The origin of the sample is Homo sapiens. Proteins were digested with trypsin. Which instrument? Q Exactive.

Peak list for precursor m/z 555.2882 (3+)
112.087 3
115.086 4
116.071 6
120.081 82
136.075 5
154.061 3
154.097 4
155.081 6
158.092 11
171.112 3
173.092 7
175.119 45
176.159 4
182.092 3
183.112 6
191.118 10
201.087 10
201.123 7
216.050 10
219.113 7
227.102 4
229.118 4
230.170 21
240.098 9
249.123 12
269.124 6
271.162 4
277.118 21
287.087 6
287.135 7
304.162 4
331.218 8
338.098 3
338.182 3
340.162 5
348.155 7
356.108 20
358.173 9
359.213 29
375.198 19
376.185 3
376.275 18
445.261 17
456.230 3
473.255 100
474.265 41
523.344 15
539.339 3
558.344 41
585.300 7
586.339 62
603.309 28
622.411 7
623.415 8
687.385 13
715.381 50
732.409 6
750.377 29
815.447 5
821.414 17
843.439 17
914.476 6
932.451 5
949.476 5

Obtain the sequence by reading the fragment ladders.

Precursor neutral mass is 1662.843 Da (m/z 555.2882, charge state 3+).

y fragments, read from the C-terminus, starting with one water and one proton (19.018):
y1 175.119: +156.101 = R
y2 304.162: +129.043 = E
y3 375.198: +71.036 = A
y4 474.265: +99.067 = V
y5 603.309: +129.044 = E
y6 750.377: +147.068 = F
y7 821.414: +71.037 = A
y8 949.476: +128.062 = Q
How far from the last y ion to MH+? 714.37 = residues left unassigned

The b ions, taken from the N-terminus, build up from a proton (1.007):
b1 359.213: +358.206 = E with the terminal +229.16
b2 473.255: +114.042 = N
b3 586.339: +113.084 = L/I
b4 715.381: +129.042 = E
b5 843.439: +128.058 = Q
b6 914.476: +71.037 = A

matched_peptide = (+229.16)-ENLEQAFEVAER; calculated_mass = 1662.842 Da. Caveat: nothing in these steps tells L from I.

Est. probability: 0.99
Peak annotations: y1 (175.12), y2 (304.16), y3 (375.20), y4 (474.27), y5 (603.31), y6 (750.38), y7 (821.41), y8 (949.48), b1 (359.21), b2 (473.26), b3 (586.34), b4 (715.38), b5 (843.44), b6 (914.48), y1-NH3 (158.09), y2-NH3 (287.14), y3-NH3 (358.17), y5-H2O (585.30), y8-NH3 (932.45), b2-NH3 (456.23), a1 (331.22), a2 (445.26), a3 (558.34), a4 (687.39), a5 (815.45), int. VA (171.11), int. AE-CO (173.09), int. AF-CO (191.12), int. AE (201.09), int. EV-CO (201.12), int. AF (219.11), int. EV (229.12), int. FE-CO (249.12), int. FE (277.12), int. AFE (348.16), int. FEV (376.19), R-NH3 immonium (112.09), F immonium (120.08), tag ion (230.17)